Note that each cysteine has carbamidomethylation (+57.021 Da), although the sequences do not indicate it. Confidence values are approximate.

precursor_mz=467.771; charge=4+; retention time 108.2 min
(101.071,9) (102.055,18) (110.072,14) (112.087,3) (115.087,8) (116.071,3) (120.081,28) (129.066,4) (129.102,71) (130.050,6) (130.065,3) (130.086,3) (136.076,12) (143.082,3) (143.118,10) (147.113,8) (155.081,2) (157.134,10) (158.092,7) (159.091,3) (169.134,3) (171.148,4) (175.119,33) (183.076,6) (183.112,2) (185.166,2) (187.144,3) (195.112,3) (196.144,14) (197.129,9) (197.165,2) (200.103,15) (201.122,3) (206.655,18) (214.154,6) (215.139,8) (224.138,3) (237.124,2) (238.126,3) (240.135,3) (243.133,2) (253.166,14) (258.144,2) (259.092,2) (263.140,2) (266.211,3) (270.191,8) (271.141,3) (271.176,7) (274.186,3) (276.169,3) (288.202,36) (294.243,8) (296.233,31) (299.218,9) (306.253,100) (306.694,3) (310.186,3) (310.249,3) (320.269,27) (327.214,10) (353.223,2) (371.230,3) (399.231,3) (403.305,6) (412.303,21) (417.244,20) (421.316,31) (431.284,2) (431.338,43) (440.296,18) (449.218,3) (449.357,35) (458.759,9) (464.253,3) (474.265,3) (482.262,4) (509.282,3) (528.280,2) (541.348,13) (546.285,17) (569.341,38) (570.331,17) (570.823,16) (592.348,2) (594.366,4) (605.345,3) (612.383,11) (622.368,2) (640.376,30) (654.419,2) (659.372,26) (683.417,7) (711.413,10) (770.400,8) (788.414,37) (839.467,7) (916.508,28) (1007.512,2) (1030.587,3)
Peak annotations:
- 175.119: y1
- 288.202: y2
- 417.244: y3
- 546.285: y4
- 659.372: y5
- 788.414: y6
- 916.508: y7
- 458.759: y7²⁺
- 270.191: b2
- 327.214: b3
- 440.296: b4
- 569.341: b5
- 640.376: b6
- 711.413: b7
- 839.467: b8
- 605.345: b11²⁺
- 158.092: y1-NH3
- 271.176: y2-NH3
- 399.231: y3-H2O
- 528.280: y4-H2O
- 770.400: y6-H2O
- 570.331: y9-H2O²⁺
- 570.823: y9-NH3²⁺
- 253.166: b2-NH3
- 310.186: b3-NH3
- 276.169: b5-H2O²⁺
- 622.368: b6-H2O
- 299.218: a3
- 412.303: a4
- 541.348: a5
- 612.383: a6
- 683.417: a7
- 271.141: internal AAQ
- 371.230: internal IKE
- 101.071: immonium Q
- 102.055: immonium E
- 112.087: immonium R-NH3
ID: LRGLEAAQIKELEELR
How sure: confident, 99%
Modified residues: none
Chemical formula: C81H142N24O26
Calculated mass: 1867.0527 Da
Intensity explained: 45%
Taxon: Homo sapiens
Neutral mass: 1867.055 Da
Residues the ladder does not order: L1-R2

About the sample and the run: The biological source of the sample is Homo sapiens. Cleaved with trypsin. Fragmentation mode: HCD.